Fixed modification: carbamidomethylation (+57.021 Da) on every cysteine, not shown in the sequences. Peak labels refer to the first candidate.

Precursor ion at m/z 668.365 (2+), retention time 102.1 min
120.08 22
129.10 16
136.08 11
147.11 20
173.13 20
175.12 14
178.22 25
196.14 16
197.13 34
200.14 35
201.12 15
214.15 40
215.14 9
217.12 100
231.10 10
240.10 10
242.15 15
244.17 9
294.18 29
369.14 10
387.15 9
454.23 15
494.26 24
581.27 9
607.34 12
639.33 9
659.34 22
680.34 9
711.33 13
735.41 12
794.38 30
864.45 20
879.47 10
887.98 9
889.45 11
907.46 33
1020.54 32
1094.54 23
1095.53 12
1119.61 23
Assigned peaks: 217.12 -> y2 | 454.23 -> b9^2 | 581.27 -> b6 | 680.34 -> b7 | 794.38 -> b8 | 889.45 -> b9-H2O | 907.46 -> b9 | 1020.54 -> b10 | 1119.61 -> b11
Ranking:
- EHGGSIVNIIVPT [99%]
Calculated monoisotopic mass: 1334.7194 Da
Intensity explained: 33%
Bonds covered: 6 of 12
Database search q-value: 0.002
Protein match: Peroxisomal trans-2-enoyl-CoA reductase (PECR, Q9BY49)
Protein's organism: Homo sapiens
Neutral mass: 1334.715 Da
Peptide ends: one end was not made by the enzyme
Order not fixed by the main ion series: E1-I6, P12-T13

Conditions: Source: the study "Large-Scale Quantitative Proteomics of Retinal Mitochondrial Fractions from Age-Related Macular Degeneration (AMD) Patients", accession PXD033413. This sample is of Homo sapiens origin. Recorded for this sample: material: retinal pigment epithelium, organelle-enriched fraction; clinical group: early AMD (Minnesota Grading System stage 2). The protease used was trypsin. Spectra were acquired on Orbitrap Fusion Lumos.